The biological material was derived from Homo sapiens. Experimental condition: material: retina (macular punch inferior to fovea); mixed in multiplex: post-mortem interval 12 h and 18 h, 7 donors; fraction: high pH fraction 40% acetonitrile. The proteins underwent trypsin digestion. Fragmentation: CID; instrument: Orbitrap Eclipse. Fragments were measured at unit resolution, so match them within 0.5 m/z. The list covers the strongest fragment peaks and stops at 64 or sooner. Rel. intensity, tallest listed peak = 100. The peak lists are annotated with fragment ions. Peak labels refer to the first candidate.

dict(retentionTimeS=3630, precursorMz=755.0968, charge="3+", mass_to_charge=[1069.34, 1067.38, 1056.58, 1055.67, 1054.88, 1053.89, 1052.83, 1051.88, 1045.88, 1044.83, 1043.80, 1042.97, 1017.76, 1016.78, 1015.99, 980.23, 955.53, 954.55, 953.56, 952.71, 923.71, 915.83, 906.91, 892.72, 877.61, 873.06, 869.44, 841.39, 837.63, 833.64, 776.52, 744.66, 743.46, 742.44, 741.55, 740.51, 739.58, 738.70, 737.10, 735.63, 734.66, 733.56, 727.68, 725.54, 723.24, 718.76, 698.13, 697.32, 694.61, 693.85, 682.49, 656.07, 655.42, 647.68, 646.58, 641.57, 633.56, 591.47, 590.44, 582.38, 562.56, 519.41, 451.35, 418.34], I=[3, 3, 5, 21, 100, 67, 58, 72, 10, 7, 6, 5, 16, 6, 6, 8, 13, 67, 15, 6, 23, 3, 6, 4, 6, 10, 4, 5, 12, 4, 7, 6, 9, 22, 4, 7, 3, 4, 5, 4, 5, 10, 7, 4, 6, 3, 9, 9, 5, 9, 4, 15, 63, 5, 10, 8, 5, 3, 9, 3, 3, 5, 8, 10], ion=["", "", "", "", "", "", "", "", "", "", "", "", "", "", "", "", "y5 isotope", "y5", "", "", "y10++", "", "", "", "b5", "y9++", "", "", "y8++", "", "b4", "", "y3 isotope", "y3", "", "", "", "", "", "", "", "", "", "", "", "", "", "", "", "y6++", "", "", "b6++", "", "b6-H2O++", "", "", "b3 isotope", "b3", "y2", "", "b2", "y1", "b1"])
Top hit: (+304.21)-LTAWTK(+304.21)PDC(+57.02)MK(+304.21)
Assignment confidence: almost certain, 99%
Close rivals: none close
Modified residues: a TMTpro tag on the N-terminus, a TMTpro tag on K6, carbamidomethylation on C9 and a TMTpro tag on K11 | Elemental formula: C83[13C]21H170N18[15N]6O26S2 | Theoretical neutral mass: 2262.2686 Da | Precursor error: -0.0 ppm | Share of listed intensity explained: 34% | Bond coverage: 9 of 10 | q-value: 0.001 | Species: Homo sapiens | Measured neutral mass: 2262.269 Da